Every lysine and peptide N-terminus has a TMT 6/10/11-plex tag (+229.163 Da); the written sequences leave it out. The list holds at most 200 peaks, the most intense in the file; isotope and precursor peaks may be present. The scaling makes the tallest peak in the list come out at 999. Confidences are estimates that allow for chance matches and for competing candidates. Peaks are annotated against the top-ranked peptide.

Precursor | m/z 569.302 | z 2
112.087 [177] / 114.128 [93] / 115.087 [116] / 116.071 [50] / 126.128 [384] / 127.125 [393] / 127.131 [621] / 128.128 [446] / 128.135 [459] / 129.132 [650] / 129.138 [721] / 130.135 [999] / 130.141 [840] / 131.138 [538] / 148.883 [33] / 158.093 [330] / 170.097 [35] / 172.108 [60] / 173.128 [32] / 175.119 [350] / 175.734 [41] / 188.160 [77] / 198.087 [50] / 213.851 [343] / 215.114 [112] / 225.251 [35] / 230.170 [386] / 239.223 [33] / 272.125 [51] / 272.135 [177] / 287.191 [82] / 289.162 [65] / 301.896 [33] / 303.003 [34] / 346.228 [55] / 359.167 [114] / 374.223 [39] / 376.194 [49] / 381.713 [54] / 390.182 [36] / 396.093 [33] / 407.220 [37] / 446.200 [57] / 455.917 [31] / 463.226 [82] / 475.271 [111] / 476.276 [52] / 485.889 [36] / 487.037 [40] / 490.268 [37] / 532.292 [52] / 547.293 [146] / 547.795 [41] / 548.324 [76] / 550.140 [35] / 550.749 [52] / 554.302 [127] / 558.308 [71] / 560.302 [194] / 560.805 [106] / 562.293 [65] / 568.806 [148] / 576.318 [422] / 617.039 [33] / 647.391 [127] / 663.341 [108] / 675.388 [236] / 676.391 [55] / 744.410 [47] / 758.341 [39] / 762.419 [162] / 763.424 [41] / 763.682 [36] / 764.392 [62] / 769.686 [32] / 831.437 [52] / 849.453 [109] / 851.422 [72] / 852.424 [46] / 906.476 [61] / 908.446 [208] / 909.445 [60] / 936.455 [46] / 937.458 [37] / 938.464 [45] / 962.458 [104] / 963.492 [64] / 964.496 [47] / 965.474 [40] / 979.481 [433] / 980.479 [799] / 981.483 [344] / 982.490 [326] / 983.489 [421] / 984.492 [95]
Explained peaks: 175.119 [y1], 289.162 [y3], 376.194 [y4], 463.226 [y5], 562.293 [y6], 663.341 [y7], 764.392 [y8], 851.422 [y9], 287.191 [b1], 374.223 [b2], 475.271 [b3], 576.318 [b4], 675.388 [b5], 762.419 [b6], 849.453 [b7], 906.476 [b8], 963.492 [b9], 158.093 [y1-NH3], 215.114 [y2-NH3], 272.135 [y3-NH3], 359.167 [y4-NH3], 446.200 [y5-NH3], 558.308 [b4-H2O], 744.410 [b6-H2O], 831.437 [b7-H2O], 346.228 [a2], 548.324 [a4], 647.391 [a5], 560.302 [prec-H2O++], 112.087 [R-NH3 immonium], 230.170 [intact tag], 126.128 [reporter], 127.125 [reporter], 127.131 [reporter], 128.128 [reporter], 128.135 [reporter], 129.132 [reporter], 129.138 [reporter], 130.135 [reporter], 130.141 [reporter], 131.138 [reporter], 476.276 [b3 13C], 560.805 [prec-H2O++ 13C], 676.391 [b5 13C], 763.424 [b6 13C], 852.424 [y9 13C], 964.496 [b9 13C]
Likeliest peptide: GSTTVSSGGR
Match confidence: 0.99
Chemical formula: C42[13C]4H81N14[15N]O18; Theoretical neutral mass: 1136.5989 Da; Matched intensity: 67%; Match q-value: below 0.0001; From protein: Tripartite motif-containing protein 54 (TRIM54, F6ULR5); Protein positions: 75-84; Organism: Equus caballus; Measured neutral mass: 1136.589 Da

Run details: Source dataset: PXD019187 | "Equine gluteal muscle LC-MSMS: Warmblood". The specimen is from Equus caballus. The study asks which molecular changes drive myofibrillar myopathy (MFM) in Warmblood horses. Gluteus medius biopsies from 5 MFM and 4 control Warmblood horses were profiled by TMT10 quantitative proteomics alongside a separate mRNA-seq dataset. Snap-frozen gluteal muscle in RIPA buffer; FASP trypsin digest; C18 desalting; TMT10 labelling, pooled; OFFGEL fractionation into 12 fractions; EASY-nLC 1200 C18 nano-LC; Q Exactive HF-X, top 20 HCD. Sample details: strain: Warmblood; material: gluteus medius muscle; mixed groups: myofibrillar myopathy and control horses in one TMT10 set; extract: RIPA buffer protein extract, tryptic peptides. Digestion enzyme: trypsin.